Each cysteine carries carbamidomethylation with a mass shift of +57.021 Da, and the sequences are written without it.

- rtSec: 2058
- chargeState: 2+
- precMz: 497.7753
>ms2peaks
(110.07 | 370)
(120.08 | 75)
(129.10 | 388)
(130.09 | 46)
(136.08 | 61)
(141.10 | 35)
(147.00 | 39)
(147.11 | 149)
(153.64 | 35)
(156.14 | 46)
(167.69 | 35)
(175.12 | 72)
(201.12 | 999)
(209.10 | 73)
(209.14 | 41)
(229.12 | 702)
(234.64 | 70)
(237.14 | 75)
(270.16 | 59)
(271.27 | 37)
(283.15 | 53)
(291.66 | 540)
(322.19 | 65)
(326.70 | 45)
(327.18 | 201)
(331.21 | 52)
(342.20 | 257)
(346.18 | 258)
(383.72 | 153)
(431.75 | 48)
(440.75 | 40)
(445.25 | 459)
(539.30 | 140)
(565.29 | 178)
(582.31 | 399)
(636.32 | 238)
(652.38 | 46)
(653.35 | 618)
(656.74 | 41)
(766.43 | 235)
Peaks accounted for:
110.07	immonium H
201.12	a2
209.10	int(AH)
209.14	int(HV-CO)
229.12	b2
237.14	int(HV)
283.15	y5-NH3++
291.66	y5++
322.19	int(LAH)
327.18	y6++
342.20	b3
346.18	y3
383.72	y7++
431.75	b8++
445.25	y4
565.29	y5-NH3
582.31	y5
636.32	y6-NH3
653.35	y6
766.43	y7
Peptide candidates: {"DLLAHVGRN": "almost certain"}
Modified residues: none; Molecular formula: C42H71N15O13; Monoisotopic mass: 993.5356 Da; Explained intensity: 80%; Backbone bonds with an ion: 6 of 8; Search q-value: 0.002; From protein: Protein FAM151A (FAM151A, Q8WW52); Taxon: Homo sapiens; Neutral mass: 993.536 Da

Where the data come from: Material from Homo sapiens was analysed. Sample conditions: run type: fraction series; material: kidney cortex biopsy, pooled; fraction: gel slice 10. The enzyme used for digestion was trypsin. The data come from Q Exactive HF.